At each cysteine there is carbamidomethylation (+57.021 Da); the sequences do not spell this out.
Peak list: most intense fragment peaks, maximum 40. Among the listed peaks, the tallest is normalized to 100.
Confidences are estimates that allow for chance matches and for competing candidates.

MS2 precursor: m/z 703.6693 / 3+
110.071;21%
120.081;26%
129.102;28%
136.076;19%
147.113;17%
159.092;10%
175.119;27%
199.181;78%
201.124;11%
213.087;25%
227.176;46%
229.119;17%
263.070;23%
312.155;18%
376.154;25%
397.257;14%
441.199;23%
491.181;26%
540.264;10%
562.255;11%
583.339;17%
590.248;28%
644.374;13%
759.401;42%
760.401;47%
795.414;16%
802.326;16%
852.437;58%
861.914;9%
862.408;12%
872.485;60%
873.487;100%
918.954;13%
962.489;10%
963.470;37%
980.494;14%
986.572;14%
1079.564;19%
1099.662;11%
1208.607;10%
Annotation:
- 147.113: y1 +K
- 397.257: y3 +HL
- 583.339: y4 +W
- 795.414: y6 +PD
- 852.437: y7 +G
- 980.494: y8 +Q
- 1079.564: y9 +V
- 1208.607: y10 +E
- 263.070: b2 +M[Oxidation]D
- 376.154: b3 +I
- 491.181: b4 +D
- 590.248: b5 +V
- 802.326: b7 +PD
- 129.102: y1-H2O
- 962.489: y8-H2O
- 963.470: y8-NH3
- 312.155: b3-CH4SO
- 562.255: a5
- 441.199: internal PDVE
- 540.264: internal PDVEV
- 110.071: imm H
- 159.092: imm W
Candidate: M[Oxidation]DIDVPDVEVQGPDWHLK [0.99]
Precursor error: -1.1 ppm | Intensity explained: 44% | Bonds covered: 13 of 17 | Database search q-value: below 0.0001 | Protein match: Neuroblast differentiation-associated protein AHNAK (AHNAK, Q09666) | Protein positions: 859-876 | Species: Homo sapiens

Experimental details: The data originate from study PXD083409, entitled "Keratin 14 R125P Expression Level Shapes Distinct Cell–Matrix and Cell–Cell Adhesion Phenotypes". Sampled organism(s): Homo sapiens. Sample details: material: integrin adhesion complexes from keratinocytes; time: 72 h culture; extract: DTBP-crosslinked integrin adhesion complex isolation, in-gel trypsin digestion. Protein cleavage by trypsin. The experiment used Q Exactive HF as its mass spectrometer.